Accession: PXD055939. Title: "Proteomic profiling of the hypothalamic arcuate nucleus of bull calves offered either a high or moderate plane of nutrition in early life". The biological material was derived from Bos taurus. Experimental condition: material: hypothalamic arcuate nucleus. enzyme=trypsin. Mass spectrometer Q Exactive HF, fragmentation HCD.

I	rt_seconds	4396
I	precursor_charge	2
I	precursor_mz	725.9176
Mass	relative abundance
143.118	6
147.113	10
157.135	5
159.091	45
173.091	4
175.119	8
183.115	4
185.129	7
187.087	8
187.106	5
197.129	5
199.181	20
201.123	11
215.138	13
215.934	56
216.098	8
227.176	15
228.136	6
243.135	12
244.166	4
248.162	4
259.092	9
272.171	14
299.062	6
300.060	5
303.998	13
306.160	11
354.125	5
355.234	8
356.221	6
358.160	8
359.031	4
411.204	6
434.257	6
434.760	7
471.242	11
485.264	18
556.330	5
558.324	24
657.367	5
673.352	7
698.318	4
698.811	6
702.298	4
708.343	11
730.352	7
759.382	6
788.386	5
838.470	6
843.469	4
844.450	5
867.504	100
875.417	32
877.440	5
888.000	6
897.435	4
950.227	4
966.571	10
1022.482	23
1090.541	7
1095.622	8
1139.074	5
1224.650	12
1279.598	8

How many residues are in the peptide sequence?
Residues: 13.

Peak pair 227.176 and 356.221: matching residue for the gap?
Between the peaks lies a gap of 129.045, matching glutamate (E), for which the residue mass is 129.043.

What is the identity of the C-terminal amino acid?
R, arginine.

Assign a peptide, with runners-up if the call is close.
* LIEEVPLGQSIPR	99%

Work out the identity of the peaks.
- y1, 175.119
- a2, 199.181
- b2, 227.176
- y2, 272.171
- b3, 356.221
- internal EEV, 358.160
- y8^2+, 434.257
- y8^2+ 13C, 434.760
- internal IEEV, 471.242
- b4, 485.264
- y6, 657.367
- y8, 867.504
- y9, 966.571
- y10, 1095.622
- y11, 1224.650

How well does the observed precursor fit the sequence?
The m/z should be 725.9168 in theory, so the error is +1.0 ppm.

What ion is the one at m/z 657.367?
It is y6 at m/z 657.367: the last 6 residues (GQSIPR), charge 1+.